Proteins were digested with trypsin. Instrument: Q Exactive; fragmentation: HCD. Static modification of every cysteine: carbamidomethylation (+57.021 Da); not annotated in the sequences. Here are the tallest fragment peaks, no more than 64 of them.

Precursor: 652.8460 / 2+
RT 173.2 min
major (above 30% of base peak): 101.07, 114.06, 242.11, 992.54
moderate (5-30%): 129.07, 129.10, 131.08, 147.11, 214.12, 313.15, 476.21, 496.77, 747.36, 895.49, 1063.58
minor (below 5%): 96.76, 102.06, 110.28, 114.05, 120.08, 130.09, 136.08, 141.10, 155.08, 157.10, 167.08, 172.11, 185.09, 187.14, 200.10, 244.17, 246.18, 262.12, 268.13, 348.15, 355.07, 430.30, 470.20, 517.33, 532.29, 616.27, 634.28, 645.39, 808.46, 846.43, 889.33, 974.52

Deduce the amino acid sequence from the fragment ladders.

The precursor, m/z 652.8460 with charge state 2+, has neutral mass 1303.677 Da.

y series, C-terminal end first, starting from the mass of water plus a proton (19.018):
y1 147.11: +128.09 = K
y2 246.18: +99.07 = V
y4 430.30: +184.12 = maybe A + L/I; order not shown
y5 517.33: +87.03 = S
y6 645.39: +128.06 = Q
y7 808.46: +163.07 = Y
y8 895.49: +87.03 = S
y9 992.54: +97.05 = P
y10 1063.58: +71.04 = A
From the last y ion to the intact peptide (MH+): 241.10 = a stretch of undetermined residues

b ions read from the N-terminal end; the starting point is a proton (1.007):
b1 114.06: +113.05 = A with the terminal +42.01
b2 242.11: +128.05 = Q
b3 313.15: +71.04 = A

Sequence with mass gaps: (+42.01)-AQAPSYQS[gap 184.12]VK.

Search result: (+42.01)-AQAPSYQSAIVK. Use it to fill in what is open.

184.12 Da is AI, whose residues add up to 184.121.
Its calculated mass is 1303.677 Da, and the precursor gives 1303.677.

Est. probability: 0.99
Explained peaks:
m/z 101.07: Q immonium
m/z 114.06: b1
m/z 129.10: y1-H2O
m/z 130.09: y1-NH3
m/z 136.08: Y immonium
m/z 147.11: y1
m/z 157.10: internal PS-CO
m/z 167.08: internal PS-H2O
m/z 172.11: internal QA-CO
m/z 185.09: internal PS
m/z 200.10: internal QA
m/z 214.12: a2
m/z 242.11: b2
m/z 246.18: y2
m/z 313.15: b3
m/z 348.15: internal PSY
m/z 430.30: y4
m/z 476.21: internal PSYQ
m/z 496.77: y9(2+)
m/z 517.33: y5
m/z 532.29: y10(2+)
m/z 634.28: internal PSYQSA
m/z 645.39: y6
m/z 808.46: y7
m/z 895.49: y8
m/z 974.52: y9-H2O
m/z 992.54: y9
m/z 1063.58: y10